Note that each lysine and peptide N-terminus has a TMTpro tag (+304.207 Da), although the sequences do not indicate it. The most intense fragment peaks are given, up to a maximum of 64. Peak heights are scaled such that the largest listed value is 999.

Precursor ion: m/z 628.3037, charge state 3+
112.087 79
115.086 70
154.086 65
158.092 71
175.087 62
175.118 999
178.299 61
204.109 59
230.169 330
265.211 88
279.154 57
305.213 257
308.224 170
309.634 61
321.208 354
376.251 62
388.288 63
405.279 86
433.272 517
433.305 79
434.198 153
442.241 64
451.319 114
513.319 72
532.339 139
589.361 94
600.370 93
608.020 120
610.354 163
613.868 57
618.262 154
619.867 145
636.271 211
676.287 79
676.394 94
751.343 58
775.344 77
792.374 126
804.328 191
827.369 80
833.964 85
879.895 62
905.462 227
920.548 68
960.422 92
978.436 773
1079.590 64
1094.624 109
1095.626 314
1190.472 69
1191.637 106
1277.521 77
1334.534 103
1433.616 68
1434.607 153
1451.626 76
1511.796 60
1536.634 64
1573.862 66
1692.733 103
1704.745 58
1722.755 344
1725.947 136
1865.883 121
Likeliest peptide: QVGSGGDGERW[Oxidation]GSDR
Est. probability: 90%
Mods: oxidation on W11 | Precursor mass error: +0.1 ppm | From protein: Acyl-CoA-binding domain-containing protein 5 (Acbd5, Q5XG73) | Location: 402-416 | Organism: Mus musculus | Neutral mass: 1881.889 Da | Order not shown by the fragments: G5-D7, G8-E9, G12-D14
What each peak is: {"y1": 175.118, "y4": 434.198, "y5": 636.271, "y6": 792.374, "y8": 978.436, "y13++": 676.287, "b1": 433.272, "b2": 532.339, "b3": 589.361, "b4": 676.394, "b7": 905.462, "y1-NH3": 158.092, "y5-H2O": 618.262, "y5-H2O++": 309.634, "y6-NH3": 775.344, "y8-H2O": 960.422, "y11-NH3": 1190.472, "y12-NH3": 1277.521, "y13-NH3": 1334.534, "a1": 405.279, "imm R-NH3": 112.087, "tag ion": 305.213}

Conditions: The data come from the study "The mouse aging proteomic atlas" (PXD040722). The biological material was derived from Mus musculus. The sample: strain: C57BL/6J; genotype: wild type; mixed in run: ages 6, 15, 24 and 30 months. The sample was digested using trypsin. Spectra from Orbitrap Fusion Lumos.